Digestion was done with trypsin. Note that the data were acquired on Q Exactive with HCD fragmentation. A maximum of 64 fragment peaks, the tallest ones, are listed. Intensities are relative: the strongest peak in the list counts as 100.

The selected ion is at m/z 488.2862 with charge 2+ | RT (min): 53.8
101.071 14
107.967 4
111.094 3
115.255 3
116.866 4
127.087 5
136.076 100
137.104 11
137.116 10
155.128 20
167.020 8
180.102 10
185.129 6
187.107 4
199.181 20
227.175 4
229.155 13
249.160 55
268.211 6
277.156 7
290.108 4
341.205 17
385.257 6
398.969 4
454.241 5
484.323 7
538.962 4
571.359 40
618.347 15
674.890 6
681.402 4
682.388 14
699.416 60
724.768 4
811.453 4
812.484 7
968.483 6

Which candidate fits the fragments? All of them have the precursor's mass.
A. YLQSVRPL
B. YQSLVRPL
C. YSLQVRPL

A (YLQSVRPL). b and y ion matches: 6 for A, 4 for B and 4 for C.

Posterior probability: 99%
Interpreted peaks:
136.08	immonium Y
699.42	y6
249.16	a2
571.36	y5
341.21	y6-H2O++
682.39	y6-NH3
101.07	immonium Q
229.16	y2
277.16	b2
484.32	y4
385.26	y3
681.40	y6-H2O
187.11	internal-SV